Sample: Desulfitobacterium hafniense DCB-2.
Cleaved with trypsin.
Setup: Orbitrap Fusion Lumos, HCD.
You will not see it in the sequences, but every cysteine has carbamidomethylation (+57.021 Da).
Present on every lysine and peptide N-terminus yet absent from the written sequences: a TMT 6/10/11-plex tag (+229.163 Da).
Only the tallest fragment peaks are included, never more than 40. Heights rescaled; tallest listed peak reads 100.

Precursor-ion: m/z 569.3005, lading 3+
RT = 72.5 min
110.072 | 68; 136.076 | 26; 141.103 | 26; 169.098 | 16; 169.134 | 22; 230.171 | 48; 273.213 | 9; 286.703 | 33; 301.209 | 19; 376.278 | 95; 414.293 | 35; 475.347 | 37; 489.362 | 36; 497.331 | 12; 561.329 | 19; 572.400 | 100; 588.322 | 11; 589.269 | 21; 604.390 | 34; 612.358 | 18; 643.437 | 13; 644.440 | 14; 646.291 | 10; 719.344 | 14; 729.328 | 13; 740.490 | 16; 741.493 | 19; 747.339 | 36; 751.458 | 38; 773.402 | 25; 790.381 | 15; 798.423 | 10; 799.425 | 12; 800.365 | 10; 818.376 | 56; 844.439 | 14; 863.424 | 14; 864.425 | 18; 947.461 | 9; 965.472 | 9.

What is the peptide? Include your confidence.
DEN[+0.9840]GTAHFDLK, strong, 95%

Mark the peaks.
imm H 110.072; tag ion 230.171; y1 376.278; y2 489.362; b3 589.269; y3 604.390; b4 646.291; a5 719.344; b5-18 729.328; b5 747.339; y4 751.458; a6 790.381; b6-18 800.365; b6 818.376

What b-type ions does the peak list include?
b3, b4, b5 and b6.

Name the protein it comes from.
DUF177 domain-containing protein (Dhaf_3825, B8FRT1), residues 11 to 21.